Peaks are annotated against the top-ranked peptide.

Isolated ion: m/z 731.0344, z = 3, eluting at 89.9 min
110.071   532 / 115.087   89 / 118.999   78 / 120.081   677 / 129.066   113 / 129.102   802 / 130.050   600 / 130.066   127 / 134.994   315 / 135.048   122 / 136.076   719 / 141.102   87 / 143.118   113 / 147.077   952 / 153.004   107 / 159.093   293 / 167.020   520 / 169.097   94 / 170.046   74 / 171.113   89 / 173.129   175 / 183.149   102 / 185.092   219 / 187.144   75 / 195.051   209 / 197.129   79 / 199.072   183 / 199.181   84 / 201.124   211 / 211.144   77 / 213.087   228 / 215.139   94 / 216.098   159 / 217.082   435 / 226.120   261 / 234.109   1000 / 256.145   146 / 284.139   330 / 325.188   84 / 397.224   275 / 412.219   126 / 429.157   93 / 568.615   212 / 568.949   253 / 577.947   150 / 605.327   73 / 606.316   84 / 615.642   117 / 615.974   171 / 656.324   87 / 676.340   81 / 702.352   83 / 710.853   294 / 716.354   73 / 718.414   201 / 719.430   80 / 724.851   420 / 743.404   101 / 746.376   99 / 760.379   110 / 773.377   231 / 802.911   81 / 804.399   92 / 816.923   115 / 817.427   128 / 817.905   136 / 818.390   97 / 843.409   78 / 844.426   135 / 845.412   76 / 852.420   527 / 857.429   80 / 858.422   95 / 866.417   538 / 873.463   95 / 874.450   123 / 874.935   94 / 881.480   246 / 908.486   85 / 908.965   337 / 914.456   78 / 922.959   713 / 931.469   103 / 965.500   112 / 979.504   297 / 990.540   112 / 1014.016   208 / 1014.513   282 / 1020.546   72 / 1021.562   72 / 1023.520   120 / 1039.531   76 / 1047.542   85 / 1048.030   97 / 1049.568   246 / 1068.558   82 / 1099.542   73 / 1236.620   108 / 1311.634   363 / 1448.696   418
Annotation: 234.109 [y2] | 147.077 [y1] | 922.959 [b15++] | 130.050 [y1-NH3] | 866.417 [b14++] | 110.071 [H immonium] | 217.082 [y2-NH3] | 724.851 [b12++] | 1448.696 [b12] | 1311.634 [b11] | 284.139 [internal PW] | 979.504 [b16++] | 159.093 [W immonium] | 1014.513 [b17-NH3++] | 397.224 [internal PWL] | 773.377 [b13++] | 213.087 [b2] | 185.092 [a2] | 201.124 [internal LS] | 1014.016 [b17-H2O++] | 173.129 [internal LS-CO] | 216.098 [y2-H2O] | 256.145 [internal PW-CO] | 129.066 [y1-H2O] | 743.404 [y6] | 873.463 [y14-NH3++] | 656.324 [b11++] | 1068.558 [b9]
Match: PDTDWARLLQDHPWLLSQ [0.99]
Modified residues: none | Elemental formula: C100H147N27O29 | Mass error: -2.0 ppm | Bond coverage: 9 of 17 | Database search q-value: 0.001 | Protein match: ATP-citrate synthase (ACLY, P53396) | Precursor neutral mass: 2190.081 Da | Residues whose order the peaks leave open: P1-D2, T3-L9, Q10-D11

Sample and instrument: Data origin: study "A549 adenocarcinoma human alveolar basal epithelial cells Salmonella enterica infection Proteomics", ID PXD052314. Species listed for the study: Escherichia coli and Homo sapiens. Conditions of this sample: strain: A549; material: cells. Protease treatment was omitted before the peptides were measured. Mass spectrometer: Orbitrap Exploris 480. Fragmentation method: HCD.